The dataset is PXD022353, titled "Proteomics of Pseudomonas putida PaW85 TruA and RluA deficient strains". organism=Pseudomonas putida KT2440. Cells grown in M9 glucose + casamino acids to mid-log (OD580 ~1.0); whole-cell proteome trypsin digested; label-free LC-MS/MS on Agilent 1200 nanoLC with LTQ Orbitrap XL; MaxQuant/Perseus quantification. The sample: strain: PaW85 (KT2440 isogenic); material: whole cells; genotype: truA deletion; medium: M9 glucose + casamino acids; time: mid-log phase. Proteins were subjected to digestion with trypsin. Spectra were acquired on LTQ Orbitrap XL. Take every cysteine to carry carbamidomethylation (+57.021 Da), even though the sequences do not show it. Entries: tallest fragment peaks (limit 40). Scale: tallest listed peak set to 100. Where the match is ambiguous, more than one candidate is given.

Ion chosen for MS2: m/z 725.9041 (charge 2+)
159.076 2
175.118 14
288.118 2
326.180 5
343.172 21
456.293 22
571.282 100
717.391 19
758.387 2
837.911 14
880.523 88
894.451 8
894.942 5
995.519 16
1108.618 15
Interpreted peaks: {"175.118": "y1 +R", "456.293": "y4 +IPA", "880.523": "y8", "343.172": "b3 +RAD", "571.282": "b5 +LD", "995.519": "b9", "1108.618": "b10 +I", "326.180": "y3-NH3", "717.391": "precursor-NH3^2"}
Sequence: RADLDPVVEIPAR
Probability correct: 90%
Formula: C63H107N19O20
Calculated mass: 1449.7940 Da
Precursor error: -0.2 ppm
Share of listed intensity explained: 90%
Backbone bonds with an ion: 5 of 12
Residues whose order the peaks leave open: R1-D3, L4-D5, P6-E9, P11-A12